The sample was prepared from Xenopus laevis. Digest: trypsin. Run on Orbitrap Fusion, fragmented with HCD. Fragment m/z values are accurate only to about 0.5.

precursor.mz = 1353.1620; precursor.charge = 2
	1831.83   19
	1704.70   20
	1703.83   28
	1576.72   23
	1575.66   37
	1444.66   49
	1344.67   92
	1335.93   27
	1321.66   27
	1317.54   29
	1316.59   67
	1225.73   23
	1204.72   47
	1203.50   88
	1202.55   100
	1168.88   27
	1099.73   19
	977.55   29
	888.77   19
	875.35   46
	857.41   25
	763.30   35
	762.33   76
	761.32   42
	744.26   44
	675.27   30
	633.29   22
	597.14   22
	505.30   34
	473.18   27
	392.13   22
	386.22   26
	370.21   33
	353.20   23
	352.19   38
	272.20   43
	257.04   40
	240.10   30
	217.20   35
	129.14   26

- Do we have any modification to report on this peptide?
  The answer is no.

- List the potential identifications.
  QQLPFFLQQMQNPETLSAMSNPR (very high)

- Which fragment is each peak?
  * 240.10 = b2-NH3
* 257.04 = b2
* 272.20 = y2
* 352.19 = b3-H2O
* 370.21 = b3
* 386.22 = y3
* 473.18 = y4
* 597.14 = b5-NH3
* 675.27 = y6
* 744.26 = b6-NH3 or y7-H2O
* 761.32 = b6
* 762.33 = y7
* 763.30 = y7 iso1
* 857.41 = b7-NH3 or y8-H2O
* 875.35 = y8
* 1168.88 = y20 2+
* 1202.55 = y11
* 1203.50 = y11 iso1
* 1316.59 = y12
* 1317.54 = y12 iso1
* 1444.66 = y13
* 1575.66 = y14
* 1576.72 = y14 iso1
* 1703.83 = y15
* 1704.70 = y15 iso1
* 1831.83 = y16

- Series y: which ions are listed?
  y2, y3, y4, y6, y7, y8, y11, y12, y13, y14, y15, y16 and y20.